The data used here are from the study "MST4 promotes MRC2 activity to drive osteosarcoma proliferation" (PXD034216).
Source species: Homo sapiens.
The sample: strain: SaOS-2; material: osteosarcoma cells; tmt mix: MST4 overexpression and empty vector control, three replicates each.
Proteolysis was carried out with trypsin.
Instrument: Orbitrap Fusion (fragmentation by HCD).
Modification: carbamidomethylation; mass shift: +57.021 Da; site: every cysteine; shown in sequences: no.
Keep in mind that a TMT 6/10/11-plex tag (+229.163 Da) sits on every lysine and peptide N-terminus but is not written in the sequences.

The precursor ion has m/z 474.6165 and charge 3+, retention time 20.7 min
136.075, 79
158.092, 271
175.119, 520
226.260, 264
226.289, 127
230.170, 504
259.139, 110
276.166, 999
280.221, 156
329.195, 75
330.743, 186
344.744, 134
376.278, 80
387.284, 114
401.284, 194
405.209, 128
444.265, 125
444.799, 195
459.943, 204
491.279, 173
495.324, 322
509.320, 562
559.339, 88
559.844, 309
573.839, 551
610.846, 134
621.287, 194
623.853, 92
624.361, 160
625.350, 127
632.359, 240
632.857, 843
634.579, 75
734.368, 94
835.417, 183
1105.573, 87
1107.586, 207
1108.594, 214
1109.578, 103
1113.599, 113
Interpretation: KTLSEETR
Estimated confidence: confident, 99%
Modifications: only the fixed ones
Intensity explained: 51%
Bonds covered: 7 of 7
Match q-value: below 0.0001
Observed mass: 1420.828 Da
Residues the ladder does not order: none
Fragment assignments:
276.166,y(2)
509.320,b(5)(2+)
573.839,b(6)(2+)
175.119,y(1)
230.170,cleaved tag
158.092,y(1)-NH3
444.799,b(4)(2+)
401.284,b(3)(2+)
621.287,y(5)
835.417,y(7)
624.361,b(7)(2+)
344.744,b(2)(2+)
405.209,y(3)
259.139,y(2)-NH3
734.368,y(6)